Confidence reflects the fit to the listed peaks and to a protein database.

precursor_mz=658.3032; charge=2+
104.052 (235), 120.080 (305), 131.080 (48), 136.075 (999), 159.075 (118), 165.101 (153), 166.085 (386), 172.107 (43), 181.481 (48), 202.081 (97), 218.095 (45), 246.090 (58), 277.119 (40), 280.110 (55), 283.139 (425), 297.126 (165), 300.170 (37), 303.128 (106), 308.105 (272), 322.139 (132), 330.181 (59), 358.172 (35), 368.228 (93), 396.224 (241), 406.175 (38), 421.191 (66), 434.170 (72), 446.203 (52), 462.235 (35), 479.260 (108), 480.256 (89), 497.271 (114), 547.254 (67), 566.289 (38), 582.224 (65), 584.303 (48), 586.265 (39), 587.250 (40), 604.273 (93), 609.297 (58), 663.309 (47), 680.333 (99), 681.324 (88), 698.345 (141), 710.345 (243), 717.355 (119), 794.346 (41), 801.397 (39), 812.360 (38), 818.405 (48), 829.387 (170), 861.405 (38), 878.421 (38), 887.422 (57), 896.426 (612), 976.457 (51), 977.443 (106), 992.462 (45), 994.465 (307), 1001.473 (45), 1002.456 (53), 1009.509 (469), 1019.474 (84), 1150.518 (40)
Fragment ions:
136.075,Imm-Y
283.139,internal PGQ
166.085,y1
994.465,y9
120.080,Imm-F
396.224,internal PGQI
104.052,Imm-M
297.126,y2
322.139,b3
717.355,b7
159.075,b2
497.271,internal PGQIT
977.443,y9-NH3
303.128,internal TSN
202.081,internal SN
604.273,b6
1019.474,b10
434.170,internal TSNM
582.224,y5-NH3
246.090,internal NM
887.422,b9-H2O
1002.456,b10-NH3
446.203,internal YPGQ
976.457,y9-H2O
131.080,a2
584.303,internal PGQITS
818.405,b8
1001.473,b10-H2O
218.095,internal NM-CO
1150.518,b11
587.250,b6-NH3
586.265,b6-H2O
Best candidate: SAYPGQITSNMF
Estimated confidence: 0.99
Modifications: none; Elemental formula: C58H86N14O19S; Precursor mass error: +0.3 ppm; Intensity explained: 58%; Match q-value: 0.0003; From protein: Serine protease 1 (PRSS1, P00760); Organism: Bos taurus; Precursor neutral mass: 1314.592 Da; Termini: one end was not made by the enzyme

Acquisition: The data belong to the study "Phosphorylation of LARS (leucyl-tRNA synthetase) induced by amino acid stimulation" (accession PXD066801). The sample comes from Homo sapiens. Conditions of this sample: strain: HEK293T; material: cells; genotype: overexpression of FLAG-tagged LARS; extract: anti-FLAG affinity purification, in-gel digest of LARS band. The peptides result from digestion with trypsin. Run on Orbitrap Eclipse.